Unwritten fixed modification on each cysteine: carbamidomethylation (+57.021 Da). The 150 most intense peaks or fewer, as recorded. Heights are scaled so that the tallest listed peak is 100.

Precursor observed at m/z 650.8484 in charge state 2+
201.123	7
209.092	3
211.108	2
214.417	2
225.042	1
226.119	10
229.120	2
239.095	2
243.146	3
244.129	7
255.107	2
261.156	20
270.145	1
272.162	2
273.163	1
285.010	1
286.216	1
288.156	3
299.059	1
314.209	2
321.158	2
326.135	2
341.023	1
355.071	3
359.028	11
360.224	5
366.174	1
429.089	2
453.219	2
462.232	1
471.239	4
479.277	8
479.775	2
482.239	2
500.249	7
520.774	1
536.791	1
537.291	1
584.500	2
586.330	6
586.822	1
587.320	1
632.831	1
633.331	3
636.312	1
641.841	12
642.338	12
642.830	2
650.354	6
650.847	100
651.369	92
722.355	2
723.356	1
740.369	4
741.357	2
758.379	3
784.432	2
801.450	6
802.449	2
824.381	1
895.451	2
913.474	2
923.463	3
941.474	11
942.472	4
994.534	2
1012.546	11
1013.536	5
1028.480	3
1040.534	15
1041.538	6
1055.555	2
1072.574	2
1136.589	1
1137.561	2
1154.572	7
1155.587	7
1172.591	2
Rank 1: EVDRPGSK(+72.02)VNK (0.75)
Peaks accounted for:
a2: 201.123
b2-H2O: 211.108
b2: 229.120
y2-H2O: 243.146
y2-NH3: 244.129
y2: 261.156
int. SK(+72.02)-H2O: 270.145
int. SK(+72.02): 288.156
b3-H2O: 326.135
y3: 360.224
b8-H2O++: 462.232
b8++: 471.239
y8++: 479.277
y8++ 13C: 479.775
b4-H2O: 482.239
b4: 500.249
b9++: 520.774
y9++: 536.791
y9++ 13C: 537.291
y10++: 586.330
b6-H2O: 636.312
precursor-H2O++: 641.841
precursor-NH3++: 642.338
precursor++: 650.847
b7: 741.357
y7-NH3: 784.432
y7: 801.450
y7 13C: 802.449
a8: 913.474
b8-H2O: 923.463
b8: 941.474
b8 13C: 942.472
a9: 1012.546
b9: 1040.534
b9 13C: 1041.538
y9-NH3: 1055.555
y9: 1072.574
b10-H2O: 1136.589
b10-NH3: 1137.561
b10: 1154.572

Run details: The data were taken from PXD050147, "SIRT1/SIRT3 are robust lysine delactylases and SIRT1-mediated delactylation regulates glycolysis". The sample under study is from Homo sapiens. HepG2 cell lysates were digested in solution with trypsin. Peptides were enriched with pan anti-Kla or pan anti-Kac antibody beads in NETN buffer, eluted with 0.1% TFA, and analysed label-free on a Q Exactive HF. Conditions of this sample: strain: HepG2; material: cells; health: hepatoblastoma; genotype: SIRT1 knockout; extract: lysine lactylation peptide enrichment (pan anti-Kla). The protease here was trypsin. MS instrument: Q Exactive HF | fragmentation: HCD.